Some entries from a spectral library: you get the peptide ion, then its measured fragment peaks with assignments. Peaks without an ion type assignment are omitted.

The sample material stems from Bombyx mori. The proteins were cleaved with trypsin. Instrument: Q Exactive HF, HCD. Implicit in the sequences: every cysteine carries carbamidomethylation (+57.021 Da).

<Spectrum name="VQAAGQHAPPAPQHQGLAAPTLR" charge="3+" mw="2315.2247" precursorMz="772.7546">
<moz>777.433 798.485 763.387 926.546 228.135 644.862 175.119 532.306 1028.531 1063.605 299.172 692.350 628.381 1553.859 1288.716 486.305 1253.643 812.952 1045.060 746.354 557.342 735.392 768.923 881.481 211.108 226.119 728.907 266.126 741.464 759.884 697.378 767.080 266.151 394.184 209.104 664.351 695.855 909.524 1456.807 242.151 555.291 697.044 974.021</moz>
<i>100.0 64.8 47.5 44.9 33.1 27.3 25.6 23.2 22.6 21.3 19.7 18.2 16.9 16.3 14.8 13.9 13.6 13.6 12.9 12.7 11.1 10.8 10.7 9.9 9.8 9.6 9.1 9.0 8.8 8.8 8.4 8.1 8.0 7.5 7.4 6.5 6.4 6.1 5.9 5.7 5.3 5.3 5.3</i>
<ion>"y15^2+" "y8" "b8" "y9" "b2" "y12^2+" "y1" "y10^2+" "b11" "y10" "b3" "b7" "y6" "y15" "y12" "y4" "b13" "y16^2+" "y21^2+" "b8-NH3" "y5" "a8" "y15-NH3^2+" "y17^2+" "b2-NH3" "int(PQ)" "y14^2+" "int(QH)" "y7" "b15^2+" "y21^3+ iso1" "parent-NH3^3+" "int(APP)" "int(QHQ)" "int(HA)" "a7" "b14^2+" "y9-NH3" "y14" "int(GLA)" "b6" "y21^3+" "y19^2+"</ion>
</Spectrum>
How sure: confident, 99%